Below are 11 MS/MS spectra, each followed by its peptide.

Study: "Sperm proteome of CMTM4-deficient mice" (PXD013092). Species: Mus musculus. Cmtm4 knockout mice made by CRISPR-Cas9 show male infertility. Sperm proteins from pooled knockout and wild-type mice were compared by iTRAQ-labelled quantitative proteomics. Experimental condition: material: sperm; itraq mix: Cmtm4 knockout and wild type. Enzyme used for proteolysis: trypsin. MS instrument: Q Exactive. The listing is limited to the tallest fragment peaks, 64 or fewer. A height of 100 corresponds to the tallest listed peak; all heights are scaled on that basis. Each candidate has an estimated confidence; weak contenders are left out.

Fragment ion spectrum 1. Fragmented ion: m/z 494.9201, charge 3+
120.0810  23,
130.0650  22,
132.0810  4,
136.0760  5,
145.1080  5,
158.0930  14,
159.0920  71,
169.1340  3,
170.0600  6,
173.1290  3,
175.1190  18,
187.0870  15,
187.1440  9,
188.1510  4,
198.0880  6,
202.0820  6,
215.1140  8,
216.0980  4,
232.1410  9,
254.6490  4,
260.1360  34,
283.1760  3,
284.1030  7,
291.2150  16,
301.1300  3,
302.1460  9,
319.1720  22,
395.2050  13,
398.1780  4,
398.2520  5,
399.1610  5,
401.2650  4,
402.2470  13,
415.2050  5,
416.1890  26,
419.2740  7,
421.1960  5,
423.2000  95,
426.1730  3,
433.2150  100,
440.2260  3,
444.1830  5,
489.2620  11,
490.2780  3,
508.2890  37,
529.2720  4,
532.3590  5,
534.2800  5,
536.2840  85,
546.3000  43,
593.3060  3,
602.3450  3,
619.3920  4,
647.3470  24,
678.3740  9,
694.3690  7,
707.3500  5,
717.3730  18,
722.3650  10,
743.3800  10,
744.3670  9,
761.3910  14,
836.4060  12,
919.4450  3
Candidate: [iTRAQ4plex]-DYIWNTLNSGR
Probability: 99%
Calculated mass: 1481.7385 Da
Backbone bonds with an ion: 10 of 10
Peak annotations:
ion	m/z
y4+	433.2150
b2+	423.2000
b3+	536.2840
W immonium	159.0920
y5+	546.3000
a3+	508.2890
b1+	260.1360
y4-NH3+	416.1890
y6+	647.3470
y3+	319.1720
y1+	175.1190
y1-NH3+	158.0930
y7+	761.3910
a2+	395.2050
b5+	836.4060
b4+	722.3650
y7-H2O+	743.3800
y3-NH3+	302.1460
y2+	232.1410
y7-NH3+	744.3670
y2-NH3+	215.1140
a4+	694.3690
NT-H2O internal	198.0880
NS internal	202.0820
Y immonium	136.0760
cleaved tag	145.1080
y4-H2O+	415.2050
NT internal	216.0980
y5-NH3+	529.2720
b6-H2O+	919.4450
WN internal	301.1300

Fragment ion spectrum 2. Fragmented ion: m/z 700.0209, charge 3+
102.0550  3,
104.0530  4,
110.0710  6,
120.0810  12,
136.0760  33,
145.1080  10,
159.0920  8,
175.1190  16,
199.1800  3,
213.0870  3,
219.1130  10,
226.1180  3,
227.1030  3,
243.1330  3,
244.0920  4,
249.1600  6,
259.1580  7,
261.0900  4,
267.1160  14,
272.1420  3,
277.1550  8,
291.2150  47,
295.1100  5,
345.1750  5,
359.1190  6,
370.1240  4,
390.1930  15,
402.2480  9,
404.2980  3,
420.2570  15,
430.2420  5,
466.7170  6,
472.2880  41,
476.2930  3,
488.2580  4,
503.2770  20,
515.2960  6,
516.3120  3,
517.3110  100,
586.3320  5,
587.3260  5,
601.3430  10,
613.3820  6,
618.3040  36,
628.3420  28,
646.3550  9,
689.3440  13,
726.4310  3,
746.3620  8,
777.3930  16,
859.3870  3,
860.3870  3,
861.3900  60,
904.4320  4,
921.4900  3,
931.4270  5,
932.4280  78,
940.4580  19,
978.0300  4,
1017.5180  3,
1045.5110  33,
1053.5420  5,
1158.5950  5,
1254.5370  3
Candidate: [iTRAQ4plex]-NMIDAGDALIYMEPEK[iTRAQ4plex]
Probability: 99%
Calculated mass: 2097.0366 Da
Backbone bonds with an ion: 14 of 15
Peak annotations:
ion	m/z
y3+	517.3110
b8+	932.4280
b7+	861.3900
y1+	291.2150
b4+	618.3040
b9+	1045.5110
Y immonium	136.0760
y4-H2O+	628.3420
b3+	503.2770
y6+	940.4580
y5+	777.3930
y2+	420.2570
b2+	390.1930
YM-CO internal	267.1160
b5+	689.3440
cleaved tag	145.1080
y4+	646.3550
y2-H2O+	402.2480
b6+	746.3620
IY internal	277.1550
y3++	259.1580
DAGD internal	359.1190
IY-CO internal	249.1600
y7+	1053.5420
YM internal	295.1100
b10+	1158.5950
DAG internal	244.0920
ME internal	261.0900
M immonium	104.0530
a8+	904.4320
E immonium	102.0550
a9+	1017.5180
EP internal	227.1030

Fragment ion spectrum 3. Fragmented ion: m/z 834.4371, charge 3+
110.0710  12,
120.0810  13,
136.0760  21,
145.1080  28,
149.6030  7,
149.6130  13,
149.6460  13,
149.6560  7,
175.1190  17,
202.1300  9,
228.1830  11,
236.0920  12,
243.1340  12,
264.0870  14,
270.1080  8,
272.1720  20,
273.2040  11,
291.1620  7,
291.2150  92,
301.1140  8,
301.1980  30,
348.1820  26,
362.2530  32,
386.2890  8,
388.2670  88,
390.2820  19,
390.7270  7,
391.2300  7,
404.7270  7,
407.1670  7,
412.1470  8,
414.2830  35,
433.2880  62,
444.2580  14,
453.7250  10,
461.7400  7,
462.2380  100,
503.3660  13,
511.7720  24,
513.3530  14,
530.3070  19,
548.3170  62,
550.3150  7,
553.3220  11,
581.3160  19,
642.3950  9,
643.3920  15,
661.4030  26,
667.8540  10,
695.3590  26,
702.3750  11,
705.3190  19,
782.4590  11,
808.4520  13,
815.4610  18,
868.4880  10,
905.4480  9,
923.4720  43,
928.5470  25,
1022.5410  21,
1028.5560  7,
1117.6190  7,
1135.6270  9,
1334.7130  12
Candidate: [iTRAQ4plex]-LGEHNIDVLEGGEQFIDAEK[iTRAQ4plex]
Probability: 90%
Calculated mass: 2500.2689 Da
Backbone bonds with an ion: 8 of 19
Peak annotations:
ion	m/z
b7++	462.2380
y1+	291.2150
b7+	923.4720
cleaved tag	145.1080
b5++	348.1820
b5+	695.3590
b8++	511.7720
b8+	1022.5410
b4+	581.3160
b3+	444.2580
F immonium	120.0810
b6+	808.4520
H immonium	110.0710
a4+	553.3220
y1-H2O+	273.2040
y5-NH3+	702.3750
b7-NH3++	453.7250
b9+	1135.6270
b6++	404.7270
b9-H2O+	1117.6190
b4++	291.1620

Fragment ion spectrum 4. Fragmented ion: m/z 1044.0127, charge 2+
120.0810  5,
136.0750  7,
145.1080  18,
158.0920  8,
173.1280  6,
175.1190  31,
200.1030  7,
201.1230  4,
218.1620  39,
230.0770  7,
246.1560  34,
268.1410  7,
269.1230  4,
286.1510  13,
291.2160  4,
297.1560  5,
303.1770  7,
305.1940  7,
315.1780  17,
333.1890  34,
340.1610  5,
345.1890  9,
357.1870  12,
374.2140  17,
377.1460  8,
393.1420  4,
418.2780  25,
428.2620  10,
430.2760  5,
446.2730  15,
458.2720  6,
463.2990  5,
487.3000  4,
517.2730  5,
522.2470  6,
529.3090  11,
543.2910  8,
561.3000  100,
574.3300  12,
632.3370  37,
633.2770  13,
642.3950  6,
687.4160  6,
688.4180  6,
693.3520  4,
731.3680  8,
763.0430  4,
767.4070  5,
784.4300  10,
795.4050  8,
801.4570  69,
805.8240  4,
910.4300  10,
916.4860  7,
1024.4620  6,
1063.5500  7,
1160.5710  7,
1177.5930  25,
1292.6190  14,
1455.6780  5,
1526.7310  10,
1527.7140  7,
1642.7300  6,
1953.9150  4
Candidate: [iTRAQ4plex]-TSIDAYDNFDNISLAQR
Probability: 99%
Calculated mass: 2086.0089 Da
Backbone bonds with an ion: 16 of 16
Peak annotations:
ion	m/z
b4+	561.3000
y7+	801.4570
a1+	218.1620
b5+	632.3370
b1+	246.1560
b2+	333.1890
y1+	175.1190
y10+	1177.5930
a3+	418.2780
cleaved tag	145.1080
y3+	374.2140
b2-H2O+	315.1780
b3+	446.2730
y11+	1292.6190
y2-NH3+	286.1510
y3-NH3+	357.1870
y5+	574.3300
b3-H2O+	428.2620
y7-NH3+	784.4300
y13+	1526.7310
b7+	910.4300
y1-NH3+	158.0920
DNF internal	377.1460
b6+	795.4050
b4-H2O+	543.2910
DN internal	230.0770
y9+	1063.5500
y2+	303.1770
a2+	305.1940
y10-NH3+	1160.5710
AQ internal	200.1030
y8+	916.4860
Y immonium	136.0750
y6+	687.4160
SI-CO internal	173.1280
b8+	1024.4620
a6+	767.4070
y12+	1455.6780
F immonium	120.0810
y4+	487.3000
YDN internal	393.1420
SI internal	201.1230

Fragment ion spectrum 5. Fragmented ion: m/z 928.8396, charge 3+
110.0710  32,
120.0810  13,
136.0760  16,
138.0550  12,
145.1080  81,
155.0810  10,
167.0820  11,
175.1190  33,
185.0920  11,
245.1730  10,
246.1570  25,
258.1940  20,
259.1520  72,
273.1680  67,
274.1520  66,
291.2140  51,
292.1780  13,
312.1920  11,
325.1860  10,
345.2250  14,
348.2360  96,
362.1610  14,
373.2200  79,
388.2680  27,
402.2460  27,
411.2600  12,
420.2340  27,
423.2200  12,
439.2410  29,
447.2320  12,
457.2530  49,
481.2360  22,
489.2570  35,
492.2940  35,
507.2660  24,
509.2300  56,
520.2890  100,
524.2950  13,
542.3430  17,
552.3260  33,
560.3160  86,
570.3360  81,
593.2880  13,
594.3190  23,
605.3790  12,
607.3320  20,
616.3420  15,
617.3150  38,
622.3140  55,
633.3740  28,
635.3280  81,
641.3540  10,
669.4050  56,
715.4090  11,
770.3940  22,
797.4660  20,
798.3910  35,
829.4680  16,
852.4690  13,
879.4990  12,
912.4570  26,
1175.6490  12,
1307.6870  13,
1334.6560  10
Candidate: [iTRAQ4plex]-EVFLPSTPGLGMHVEVK[iTRAQ4plex]DPDGK[iTRAQ4plex]
Probability: 90%
Calculated mass: 2783.4893 Da
Backbone bonds with an ion: 8 of 21
Peak annotations:
ion	m/z
b3+	520.2890
y2+	348.2360
y4+	560.3160
cleaved tag	145.1080
b2+	373.2200
b1+	274.1520
y1+	291.2140
a3+	492.2940
H immonium	110.0710
b4+	633.3740
a1+	246.1570
EVK[iTRAQ4plex]D internal	616.3420
a2+	345.2250
F immonium	120.0810
PGLGMH internal	593.2880
y8+	1175.6490
a4+	605.3790
PGLG internal	325.1860

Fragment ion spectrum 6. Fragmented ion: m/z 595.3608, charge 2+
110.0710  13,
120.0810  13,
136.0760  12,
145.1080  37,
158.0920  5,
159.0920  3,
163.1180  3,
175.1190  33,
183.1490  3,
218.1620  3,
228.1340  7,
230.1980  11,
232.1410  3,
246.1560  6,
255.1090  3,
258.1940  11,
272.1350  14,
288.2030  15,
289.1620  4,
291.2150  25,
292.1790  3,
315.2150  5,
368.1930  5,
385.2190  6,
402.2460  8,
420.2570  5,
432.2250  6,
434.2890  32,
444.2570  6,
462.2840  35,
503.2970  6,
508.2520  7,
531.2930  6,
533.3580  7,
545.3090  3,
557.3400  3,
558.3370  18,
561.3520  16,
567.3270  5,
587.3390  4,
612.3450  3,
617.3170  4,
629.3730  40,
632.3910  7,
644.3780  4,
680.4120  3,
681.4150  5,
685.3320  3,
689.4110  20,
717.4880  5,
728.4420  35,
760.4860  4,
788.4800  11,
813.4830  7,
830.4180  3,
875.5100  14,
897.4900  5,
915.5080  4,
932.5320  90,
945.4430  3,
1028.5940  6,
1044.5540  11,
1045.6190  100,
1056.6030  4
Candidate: [iTRAQ4plex]-LGFVAGVINR
Probability: 99%
Calculated mass: 1188.7101 Da
Backbone bonds with an ion: 9 of 9
Peak annotations:
ion	m/z
y9+	932.5320
y6+	629.3730
cleaved tag	145.1080
y7+	728.4420
b3+	462.2840
y1+	175.1190
a3+	434.2890
b6+	689.4110
y5+	558.3370
b4+	561.3520
y8+	875.5100
y2-NH3+	272.1350
F immonium	120.0810
b1+	258.1940
b7+	788.4800
a1+	230.1980
y3+	402.2460
IN internal	228.1340
b5+	632.3910
a4+	533.3580
y3-NH3+	385.2190
y1-NH3+	158.0920
b2+	315.2150
y9-NH3+	915.5080
a7+	760.4860
y2+	289.1620
y6-NH3+	612.3450

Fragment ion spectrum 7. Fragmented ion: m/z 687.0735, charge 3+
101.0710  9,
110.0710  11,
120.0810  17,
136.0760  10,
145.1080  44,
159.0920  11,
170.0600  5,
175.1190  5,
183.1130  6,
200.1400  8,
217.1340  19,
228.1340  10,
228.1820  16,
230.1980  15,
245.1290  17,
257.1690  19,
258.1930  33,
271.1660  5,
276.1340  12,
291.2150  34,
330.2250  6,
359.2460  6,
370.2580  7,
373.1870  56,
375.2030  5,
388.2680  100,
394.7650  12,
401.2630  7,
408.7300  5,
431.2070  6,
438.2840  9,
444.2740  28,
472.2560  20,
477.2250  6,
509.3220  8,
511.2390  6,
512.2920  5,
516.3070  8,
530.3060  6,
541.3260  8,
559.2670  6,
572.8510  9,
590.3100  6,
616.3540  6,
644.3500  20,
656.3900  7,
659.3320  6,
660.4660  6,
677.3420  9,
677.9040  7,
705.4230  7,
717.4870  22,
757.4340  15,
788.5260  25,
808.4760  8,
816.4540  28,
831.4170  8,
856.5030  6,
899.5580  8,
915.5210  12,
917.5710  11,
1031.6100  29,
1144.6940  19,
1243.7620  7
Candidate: [iTRAQ4plex]-LWPFQVINEAGK[iTRAQ4plex]PK[iTRAQ4plex]
Probability: 99%
Calculated mass: 2058.1992 Da
Backbone bonds with an ion: 12 of 13
Peak annotations:
ion	m/z
y2+	388.2680
PFQ internal	373.1870
cleaved tag	145.1080
y1+	291.2150
b1+	258.1930
y7+	1031.6100
b5+	816.4540
b2+	444.2740
y5+	788.5260
y4+	717.4870
PFQV internal	472.2560
PF-CO internal	217.1340
y8+	1144.6940
PF internal	245.1290
F immonium	120.0810
a1+	230.1980
FQ internal	276.1340
b6+	915.5210
y5++	394.7650
W immonium	159.0920
y6+	917.5710
QV internal	228.1340
y8++	572.8510
Q immonium	101.0710
y7++	516.3070
y12++	808.4760
QV-CO internal	200.1400
b3+	541.3260
y6-H2O+	899.5580
y9+	1243.7620
AGK[iTRAQ4plex] internal	401.2630
y2-H2O+	370.2580
y10-NH3++	677.9040
GK[iTRAQ4plex] internal	330.2250
y3+	660.4660
WPF internal	431.2070
EAGK[iTRAQ4plex] internal	530.3060
WPFQ internal	559.2670
y4++	359.2460
FQV internal	375.2030

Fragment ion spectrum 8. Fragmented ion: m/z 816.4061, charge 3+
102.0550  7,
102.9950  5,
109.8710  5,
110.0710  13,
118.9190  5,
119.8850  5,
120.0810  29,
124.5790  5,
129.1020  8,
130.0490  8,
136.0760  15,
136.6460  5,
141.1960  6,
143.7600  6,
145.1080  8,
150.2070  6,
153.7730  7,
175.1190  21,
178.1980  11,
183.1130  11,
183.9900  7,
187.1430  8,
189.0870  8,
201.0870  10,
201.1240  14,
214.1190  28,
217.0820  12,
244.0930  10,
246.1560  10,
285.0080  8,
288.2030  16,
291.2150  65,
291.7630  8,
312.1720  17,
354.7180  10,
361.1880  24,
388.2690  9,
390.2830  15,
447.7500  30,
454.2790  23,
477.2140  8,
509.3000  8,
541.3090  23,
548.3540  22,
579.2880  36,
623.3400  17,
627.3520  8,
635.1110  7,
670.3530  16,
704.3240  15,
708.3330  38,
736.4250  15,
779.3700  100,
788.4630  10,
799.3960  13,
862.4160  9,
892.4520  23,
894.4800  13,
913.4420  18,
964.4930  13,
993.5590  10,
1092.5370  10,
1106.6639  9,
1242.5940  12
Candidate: [iTRAQ4plex]-TAFDEAIAELDTLNEESYK[iTRAQ4plex]
Probability: 99%
Calculated mass: 2446.1995 Da
Backbone bonds with an ion: 13 of 18
Peak annotations:
ion	m/z
b6+	779.3700
y1+	291.2150
b5+	708.3330
b4+	579.2880
F immonium	120.0810
y3+	541.3090
y2+	454.2790
b7+	892.4520
y6+	913.4420
y4+	670.3530
Y immonium	136.0760
y5+	799.3960
y9+	1242.5940
DT internal	217.0820
NE internal	244.0930
b9+	1092.5370
EA internal	201.0870
b1+	246.1560
cleaved tag	145.1080
DT-CO internal	189.0870
E immonium	102.0550

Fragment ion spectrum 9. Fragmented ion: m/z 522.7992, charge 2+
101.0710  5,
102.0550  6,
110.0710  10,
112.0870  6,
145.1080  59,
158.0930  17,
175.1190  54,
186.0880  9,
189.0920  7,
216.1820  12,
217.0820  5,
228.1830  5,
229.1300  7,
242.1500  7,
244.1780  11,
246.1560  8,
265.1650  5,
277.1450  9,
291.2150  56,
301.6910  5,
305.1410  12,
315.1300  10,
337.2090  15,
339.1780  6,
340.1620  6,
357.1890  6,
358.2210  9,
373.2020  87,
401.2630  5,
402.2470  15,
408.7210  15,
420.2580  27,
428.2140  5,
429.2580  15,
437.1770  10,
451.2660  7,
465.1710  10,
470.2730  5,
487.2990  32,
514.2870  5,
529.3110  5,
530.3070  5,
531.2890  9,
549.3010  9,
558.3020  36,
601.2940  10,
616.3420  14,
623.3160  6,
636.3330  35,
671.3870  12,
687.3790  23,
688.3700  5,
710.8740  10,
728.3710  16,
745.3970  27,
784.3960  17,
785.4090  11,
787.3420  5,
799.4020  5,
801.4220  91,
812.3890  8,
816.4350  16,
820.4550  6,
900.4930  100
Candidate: [iTRAQ4plex]-VNAELQAR
Probability: 99%
Calculated mass: 1043.5845 Da
Backbone bonds with an ion: 7 of 7
Peak annotations:
ion	m/z
y7+	801.4220
cleaved tag	145.1080
y1+	175.1190
b4+	558.3020
y4+	487.2990
y6+	687.3790
y1-NH3+	158.0930
y7-NH3+	784.3960
b3+	429.2580
y5+	616.3420
b5+	671.3870
a1+	216.1820
b1+	244.1780
NAE internal	315.1300
b2+	358.2210
y2+	246.1560
y2-NH3+	229.1300
y3-NH3+	357.1890
E immonium	102.0550
R-NH3 immonium	112.0870
Q immonium	101.0710
NAEL internal	428.2140
a3+	401.2630
p-NH3++	514.2870
a4+	530.3070
y4-NH3+	470.2730

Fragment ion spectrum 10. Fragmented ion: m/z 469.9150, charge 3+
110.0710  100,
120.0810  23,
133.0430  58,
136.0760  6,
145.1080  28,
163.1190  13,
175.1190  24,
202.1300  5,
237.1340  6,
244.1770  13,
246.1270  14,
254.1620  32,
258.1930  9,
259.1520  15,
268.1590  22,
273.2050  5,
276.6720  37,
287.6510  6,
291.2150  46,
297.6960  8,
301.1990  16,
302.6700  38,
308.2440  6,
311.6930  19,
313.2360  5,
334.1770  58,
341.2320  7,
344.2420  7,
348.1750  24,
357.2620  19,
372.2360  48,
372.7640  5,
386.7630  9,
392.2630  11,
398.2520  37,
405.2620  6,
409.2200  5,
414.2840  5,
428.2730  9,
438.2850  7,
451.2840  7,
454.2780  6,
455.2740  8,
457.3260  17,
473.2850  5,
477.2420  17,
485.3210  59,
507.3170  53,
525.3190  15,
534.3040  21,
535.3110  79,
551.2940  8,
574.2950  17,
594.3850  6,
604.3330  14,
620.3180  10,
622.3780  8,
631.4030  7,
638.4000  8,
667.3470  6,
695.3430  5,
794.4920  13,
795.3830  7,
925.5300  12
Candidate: [iTRAQ4plex]-LFEVGGSPSNTR
Probability: 90%
Calculated mass: 1406.7276 Da
Backbone bonds with an ion: 6 of 11
Peak annotations:
ion	m/z
cleaved tag	145.1080
y1+	175.1190
F immonium	120.0810
b3+	534.3040
y4+	477.2420
y5+	574.2950
b1+	258.1930
y5++	287.6510
b2+	405.2620

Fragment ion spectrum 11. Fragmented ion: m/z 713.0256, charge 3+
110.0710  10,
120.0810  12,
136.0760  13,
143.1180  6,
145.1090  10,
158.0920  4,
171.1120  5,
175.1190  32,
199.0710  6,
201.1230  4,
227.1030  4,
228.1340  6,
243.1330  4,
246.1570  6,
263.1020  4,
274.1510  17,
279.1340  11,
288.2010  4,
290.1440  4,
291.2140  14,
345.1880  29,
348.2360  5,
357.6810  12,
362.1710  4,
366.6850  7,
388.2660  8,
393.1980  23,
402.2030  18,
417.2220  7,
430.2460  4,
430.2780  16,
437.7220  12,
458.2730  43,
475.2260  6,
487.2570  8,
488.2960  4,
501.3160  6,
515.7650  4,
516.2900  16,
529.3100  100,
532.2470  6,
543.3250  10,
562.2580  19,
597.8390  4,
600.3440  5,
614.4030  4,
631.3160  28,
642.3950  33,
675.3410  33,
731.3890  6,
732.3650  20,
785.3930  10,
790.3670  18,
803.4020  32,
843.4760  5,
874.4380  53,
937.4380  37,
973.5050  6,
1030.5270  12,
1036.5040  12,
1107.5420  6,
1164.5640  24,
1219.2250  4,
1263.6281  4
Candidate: [iTRAQ4plex]-GTGGVDTAAVGAVFDISNADR
Probability: 99%
Calculated mass: 2136.0569 Da
Backbone bonds with an ion: 16 of 20
Peak annotations:
ion	m/z
b9+	874.4380
y8+	937.4380
y6+	675.3410
b8+	803.4020
y1+	175.1190
b6+	631.3160
y11+	1164.5640
b7+	732.3650
y5+	562.2580
y7+	790.3670
b5+	516.2900
F immonium	120.0810
y9+	1036.5040
b11+	1030.5270
b8-H2O+	785.3930
cleaved tag	145.1090
b4+	417.2220
y4+	475.2260
b10+	973.5050
AVG internal	228.1340
y10+	1107.5420
AV-CO internal	143.1180
AV internal	171.1120
IS internal	201.1230
VFD internal	362.1710
y12+	1263.6281
y1-NH3+	158.0920
FD internal	263.1020
a5+	488.2960
y2+	290.1440